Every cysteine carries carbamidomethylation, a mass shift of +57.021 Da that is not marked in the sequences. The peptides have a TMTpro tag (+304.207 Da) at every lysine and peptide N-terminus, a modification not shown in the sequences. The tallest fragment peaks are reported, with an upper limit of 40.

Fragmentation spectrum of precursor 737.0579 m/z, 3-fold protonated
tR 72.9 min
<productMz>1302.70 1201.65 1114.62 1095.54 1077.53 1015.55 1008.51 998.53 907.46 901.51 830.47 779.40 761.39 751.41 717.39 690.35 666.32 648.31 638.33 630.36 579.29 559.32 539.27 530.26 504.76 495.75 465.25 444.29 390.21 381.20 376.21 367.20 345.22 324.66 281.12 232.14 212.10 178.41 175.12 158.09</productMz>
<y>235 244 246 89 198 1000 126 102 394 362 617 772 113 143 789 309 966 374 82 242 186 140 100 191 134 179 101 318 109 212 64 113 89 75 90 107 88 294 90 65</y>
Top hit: CGGSIQTSVNALSADVLGR [near certain]
Monoisotopic mass: 2208.1493 Da; Explained intensity: 81%; Backbone bonds with an ion: 17 of 18; Source protein: T-complex protein 1 subunit eta (CCT7, Q99832); Location: 326-344; Protein's organism: Homo sapiens; Observed mass: 2208.152 Da; Specificity: one end was not made by the enzyme; Residues the ladder does not order: none
Labelled peaks:
175.12: y1
232.14: y2
345.22: y3
444.29: y4
559.32: y5
630.36: y6
717.39: y7
830.47: y8
901.51: y9
1015.55: y10
1114.62: y11
1201.65: y12
1302.70: y13
465.25: b1
579.29: b3
666.32: b4
779.40: b5
907.46: b6
1008.51: b7
1095.54: b8
158.09: y1-NH3
998.53: y10-NH3
648.31: b4-H2O
761.39: b5-H2O
1077.53: b8-H2O
638.33: a4
751.41: a5

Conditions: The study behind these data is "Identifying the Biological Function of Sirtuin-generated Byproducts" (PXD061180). The sample under study is from Homo sapiens. Cleavage enzyme: trypsin. MS/MS on Orbitrap Fusion Lumos, fragmentation by HCD.